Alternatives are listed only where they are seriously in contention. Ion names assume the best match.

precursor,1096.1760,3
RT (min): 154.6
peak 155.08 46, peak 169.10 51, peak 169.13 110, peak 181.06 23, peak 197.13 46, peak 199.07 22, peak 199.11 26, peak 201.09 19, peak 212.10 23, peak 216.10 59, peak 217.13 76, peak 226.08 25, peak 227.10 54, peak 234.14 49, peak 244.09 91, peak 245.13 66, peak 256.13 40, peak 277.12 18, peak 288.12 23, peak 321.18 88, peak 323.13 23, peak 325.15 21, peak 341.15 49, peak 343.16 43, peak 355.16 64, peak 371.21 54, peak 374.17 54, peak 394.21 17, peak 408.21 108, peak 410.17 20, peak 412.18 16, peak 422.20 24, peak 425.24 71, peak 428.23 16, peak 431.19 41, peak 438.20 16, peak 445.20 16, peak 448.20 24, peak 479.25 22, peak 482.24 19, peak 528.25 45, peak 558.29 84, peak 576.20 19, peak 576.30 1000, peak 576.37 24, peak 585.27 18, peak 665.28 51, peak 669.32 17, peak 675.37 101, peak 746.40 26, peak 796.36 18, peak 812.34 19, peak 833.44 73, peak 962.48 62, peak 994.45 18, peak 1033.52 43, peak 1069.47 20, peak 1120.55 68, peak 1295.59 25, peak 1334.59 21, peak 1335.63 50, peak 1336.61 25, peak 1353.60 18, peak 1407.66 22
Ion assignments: 234.14 y2 +SK; 321.18 y3 +S; 408.21 y4 +S; 479.25 y5 +A; 576.30 y6 +P; 675.37 y7 +V; 746.40 y8 +A; 833.44 y9 +S; 962.48 y10 +E; 1033.52 y11 +A; 1120.55 y12 +S; 1335.63 y14 +SQ; 245.13 b2 +FP; 812.34 b7; 1069.47 b10 +LSG; 1295.59 b12 +PE; 558.29 y6-18; 994.45 b9-18; 1334.59 b13-18; 217.13 a2; 155.08 internal GP; 169.10 internal PA; 169.13 internal VP-28; 197.13 internal VP; 199.11 internal PT; 201.09 internal EA; 212.10 internal GPG; 216.10 internal SQ; 227.10 internal PE; 256.13 internal PAS; 277.12 internal FE; 288.12 internal EAS; 341.15 internal GPEG; 343.16 internal PASS; 374.17 internal PFE; 431.19 internal GPFE; 438.20 internal PEGPG; 528.25 internal PGPFE; 665.28 internal PTSTYD
Top hit: FPTSTYDLSGPEGPGPFEASQSAESAVPASSSK selected as M+1
Confidence: moderate, 80%
Lower-ranked matches: FPTSTYDLSGPEGPGPFEASQ[Deamidated]SAESAVPASSSK - very weak, 10%
The extra dalton could be deamidation or an isotope peak.

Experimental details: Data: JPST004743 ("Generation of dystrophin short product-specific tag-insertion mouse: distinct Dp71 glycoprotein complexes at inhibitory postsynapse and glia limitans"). The sample comes from Mus musculus. The sample was digested using trypsin. Fragmentation: HCD; instrument: Q Exactive.